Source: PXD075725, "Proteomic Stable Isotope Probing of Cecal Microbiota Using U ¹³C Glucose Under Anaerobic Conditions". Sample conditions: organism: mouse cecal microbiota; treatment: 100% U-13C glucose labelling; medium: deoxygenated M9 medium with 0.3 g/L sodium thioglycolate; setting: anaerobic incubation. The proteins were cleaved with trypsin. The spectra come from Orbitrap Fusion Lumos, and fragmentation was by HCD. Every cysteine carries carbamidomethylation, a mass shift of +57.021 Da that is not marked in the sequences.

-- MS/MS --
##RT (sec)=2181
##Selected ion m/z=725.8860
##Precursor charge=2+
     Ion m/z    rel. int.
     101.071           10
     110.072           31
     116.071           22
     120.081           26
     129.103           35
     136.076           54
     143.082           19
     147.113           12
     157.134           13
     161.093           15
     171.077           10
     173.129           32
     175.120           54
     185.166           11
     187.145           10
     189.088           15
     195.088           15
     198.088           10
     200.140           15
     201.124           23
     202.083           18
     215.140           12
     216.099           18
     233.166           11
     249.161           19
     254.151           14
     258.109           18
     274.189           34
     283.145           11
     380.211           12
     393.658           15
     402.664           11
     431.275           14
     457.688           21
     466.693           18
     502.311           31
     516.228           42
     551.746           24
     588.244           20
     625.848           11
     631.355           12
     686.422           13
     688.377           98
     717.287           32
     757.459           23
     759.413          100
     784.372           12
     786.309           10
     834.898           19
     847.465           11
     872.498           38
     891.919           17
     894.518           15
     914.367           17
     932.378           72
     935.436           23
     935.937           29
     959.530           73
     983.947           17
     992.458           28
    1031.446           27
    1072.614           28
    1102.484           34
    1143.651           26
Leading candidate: AEGLDAHALAVEVR [90%]
Modifications: none
Calculated monoisotopic mass: 1449.7576 Da
Mass error: -0.1 ppm
Neutral mass: 1449.757 Da
Annotation: 175.120 (y1), 274.189 (y2), 686.422 (y6), 757.459 (y7), 894.518 (y8), 625.848 (y12^2), 258.109 (b3), 110.072 (Imm-H)
Apparently also in the isolation window: HGTYEESQVALSLAGEAGAKR (3+), giving 195.088 (b2), 431.275 (y4), 502.311 (y5), 588.244 (b5), 631.355 (y6), 688.377 (y7), 717.287 (b6), 759.413 (y8), 872.498 (y9), 932.378 (b8), 959.530 (y10), 1031.446 (b9), 1072.614 (y11), 1102.484 (b10), 1143.651 (y12)